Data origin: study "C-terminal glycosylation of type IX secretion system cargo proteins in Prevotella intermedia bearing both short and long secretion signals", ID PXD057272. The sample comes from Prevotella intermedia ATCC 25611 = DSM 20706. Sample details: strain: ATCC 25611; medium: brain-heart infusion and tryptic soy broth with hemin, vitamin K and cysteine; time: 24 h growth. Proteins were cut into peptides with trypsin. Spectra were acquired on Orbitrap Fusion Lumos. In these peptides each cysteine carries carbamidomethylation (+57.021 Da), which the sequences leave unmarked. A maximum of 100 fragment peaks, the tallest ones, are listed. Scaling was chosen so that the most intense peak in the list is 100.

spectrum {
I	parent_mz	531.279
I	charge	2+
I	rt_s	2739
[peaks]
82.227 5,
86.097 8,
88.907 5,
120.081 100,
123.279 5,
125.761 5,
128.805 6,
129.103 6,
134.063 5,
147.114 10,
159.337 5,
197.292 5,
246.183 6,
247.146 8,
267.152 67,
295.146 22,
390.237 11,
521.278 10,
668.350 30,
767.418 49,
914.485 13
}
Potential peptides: {"FFVFMSGVK": 0.99}
Modified residues: none
Formula: C53H76N10O11S
Bond coverage: 7 of 8
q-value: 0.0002
Order not fixed by the main ion series: S6-G7
Fragment annotation:
y1	147.114
y2	246.183
y4	390.237
y5	521.278
y6	668.350
y7	767.418
y8	914.485
b2	295.146
y1-H2O	129.103
a2	267.152
FV internal	247.146
immonium F	120.081